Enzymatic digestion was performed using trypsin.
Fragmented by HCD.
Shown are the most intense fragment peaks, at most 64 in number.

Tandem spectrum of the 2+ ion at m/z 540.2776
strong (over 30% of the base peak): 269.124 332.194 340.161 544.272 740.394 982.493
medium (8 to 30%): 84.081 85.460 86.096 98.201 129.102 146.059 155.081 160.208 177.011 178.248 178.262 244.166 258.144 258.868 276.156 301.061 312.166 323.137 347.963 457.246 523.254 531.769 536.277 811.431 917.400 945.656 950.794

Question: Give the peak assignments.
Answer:
immonium K-NH3 84.081
y1-H2O+ 129.102
b2+ 155.081
y2-NH3+ 258.144
b3+ 269.124
a4+ 312.166
b4-NH3+ 323.137
y3+ 332.194
b4+ 340.161
p-NH3++ 531.769
b6+ 536.277
y5+ 544.272
y7+ 740.394
y8+ 811.431
y10+ 982.493

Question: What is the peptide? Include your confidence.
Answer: PGNAPVPDGQK
Assignment confidence: 99%

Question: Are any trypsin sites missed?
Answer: It has none.

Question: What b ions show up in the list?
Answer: b2, b3, b4 and b6.